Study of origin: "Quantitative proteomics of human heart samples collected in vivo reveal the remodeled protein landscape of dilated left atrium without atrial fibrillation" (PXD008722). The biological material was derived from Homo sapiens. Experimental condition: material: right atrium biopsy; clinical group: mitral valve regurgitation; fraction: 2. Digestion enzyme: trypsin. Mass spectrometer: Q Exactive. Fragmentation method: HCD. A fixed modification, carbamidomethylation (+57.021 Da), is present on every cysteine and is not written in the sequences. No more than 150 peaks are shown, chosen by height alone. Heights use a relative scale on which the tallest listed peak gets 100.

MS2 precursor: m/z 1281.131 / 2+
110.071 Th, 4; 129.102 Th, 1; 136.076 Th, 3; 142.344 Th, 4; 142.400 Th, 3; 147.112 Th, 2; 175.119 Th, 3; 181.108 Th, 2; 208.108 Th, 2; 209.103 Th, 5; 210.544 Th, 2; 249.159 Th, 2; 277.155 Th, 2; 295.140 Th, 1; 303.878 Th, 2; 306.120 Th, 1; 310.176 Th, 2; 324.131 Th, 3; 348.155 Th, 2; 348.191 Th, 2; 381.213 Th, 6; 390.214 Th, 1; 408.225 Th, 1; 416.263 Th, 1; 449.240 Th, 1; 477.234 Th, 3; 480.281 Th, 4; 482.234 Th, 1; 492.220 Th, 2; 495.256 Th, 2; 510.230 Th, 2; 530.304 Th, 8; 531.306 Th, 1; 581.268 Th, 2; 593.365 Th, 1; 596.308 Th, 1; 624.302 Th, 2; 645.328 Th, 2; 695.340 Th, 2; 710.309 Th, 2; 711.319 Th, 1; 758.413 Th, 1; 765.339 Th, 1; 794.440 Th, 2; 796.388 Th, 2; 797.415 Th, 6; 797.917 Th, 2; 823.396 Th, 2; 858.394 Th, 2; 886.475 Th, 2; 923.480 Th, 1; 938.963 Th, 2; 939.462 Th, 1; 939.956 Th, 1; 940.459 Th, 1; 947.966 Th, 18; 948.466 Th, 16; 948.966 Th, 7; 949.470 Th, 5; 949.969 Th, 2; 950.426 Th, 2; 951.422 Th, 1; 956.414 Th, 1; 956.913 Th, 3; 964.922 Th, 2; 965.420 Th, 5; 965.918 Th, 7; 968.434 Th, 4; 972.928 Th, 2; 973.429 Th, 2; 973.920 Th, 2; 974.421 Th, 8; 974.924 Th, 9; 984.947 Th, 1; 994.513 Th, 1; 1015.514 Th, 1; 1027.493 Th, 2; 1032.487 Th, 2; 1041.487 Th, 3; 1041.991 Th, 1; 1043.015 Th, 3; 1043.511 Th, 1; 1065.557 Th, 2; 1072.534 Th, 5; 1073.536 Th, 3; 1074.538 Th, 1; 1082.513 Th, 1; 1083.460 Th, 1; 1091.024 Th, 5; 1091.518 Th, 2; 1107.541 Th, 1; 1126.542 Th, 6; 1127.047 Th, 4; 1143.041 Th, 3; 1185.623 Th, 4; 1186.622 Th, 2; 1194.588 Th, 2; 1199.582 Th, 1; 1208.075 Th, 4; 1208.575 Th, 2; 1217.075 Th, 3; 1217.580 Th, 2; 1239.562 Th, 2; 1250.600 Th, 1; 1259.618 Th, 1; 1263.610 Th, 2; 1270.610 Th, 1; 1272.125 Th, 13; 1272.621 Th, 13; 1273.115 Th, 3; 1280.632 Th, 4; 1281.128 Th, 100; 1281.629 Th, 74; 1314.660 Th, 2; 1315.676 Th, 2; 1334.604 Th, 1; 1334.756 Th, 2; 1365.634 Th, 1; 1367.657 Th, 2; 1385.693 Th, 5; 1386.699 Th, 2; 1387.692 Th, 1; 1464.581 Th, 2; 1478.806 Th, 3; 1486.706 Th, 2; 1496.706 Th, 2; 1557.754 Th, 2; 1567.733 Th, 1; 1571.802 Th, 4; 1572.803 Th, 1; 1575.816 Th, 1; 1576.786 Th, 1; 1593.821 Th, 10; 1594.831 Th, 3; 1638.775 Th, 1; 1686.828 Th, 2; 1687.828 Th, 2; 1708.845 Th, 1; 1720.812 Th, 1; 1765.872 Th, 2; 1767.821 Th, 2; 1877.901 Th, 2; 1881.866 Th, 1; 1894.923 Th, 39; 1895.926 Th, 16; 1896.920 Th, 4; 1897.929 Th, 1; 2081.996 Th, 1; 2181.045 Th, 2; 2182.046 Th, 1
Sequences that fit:
1) YLAEFATGN(deam)DRKEAAENSLVAYK (firm, 99%)
PTMs: deamidation on N9 | Formula: C113H173N29O39 | Theoretical neutral mass: 2560.2445 Da | Matched intensity: 54% | Backbone bonds with an ion: 21 of 22 | Taxon: Homo sapiens | Precursor neutral mass: 2560.247 Da | Residues the ladder does not order: Y1-L2
Fragment matches: 1281.13 precursor++, 1281.63 precursor++ isotope, 1272.62 precursor-H2O++ isotope, 1272.13 precursor-H2O++, 1593.82 y14, 381.21 y3, 1126.54 b21++, 797.42 y14++, 1091.02 b20++, 968.43 b9, 1208.08 b22++, 1127.05 b21++ isotope, 480.28 y4, 1478.81 y13, 1041.49 b19++, 1594.83 y14 isotope, 1043.02 y19++, 477.23 b4, 136.08 immonium Y, 1273.12 precursor-H2O++ 2nd isotope, 277.16 b2, 310.18 y2, 1091.52 b20++ isotope, 695.34 b6, 2181.05 b20, 1032.49 b19-H2O++, 950.43 b9-H2O, 797.92 y14++ isotope, 1767.82 b16, 348.19 b3, 1065.56 y10, 1208.58 b22++ isotope, 794.44 y7, 1239.56 b11, 1765.87 y16, 1367.66 b12, 249.16 a2, 147.11 y1, 624.30 b5, 1194.59 y11, 796.39 b7, 348.16 internal AEF, 1496.71 b13, 1567.73 b14, 1708.85 y15, 1083.46 b10, 1082.51 b20-NH3++, 1043.51 y19++ isotope, 1107.54 y20++, 129.10 y1-H2O, 923.48 y8, 951.42 b9-H2O isotope, 2182.05 b20 isotope, 1638.78 b15, 593.37 y5, 1041.99 b19++ isotope, 994.51 y9, 1881.87 b17, 596.31 a5, 984.95 b18++, 449.24 a4, 1575.82 y14-H2O, 1576.79 y14-NH3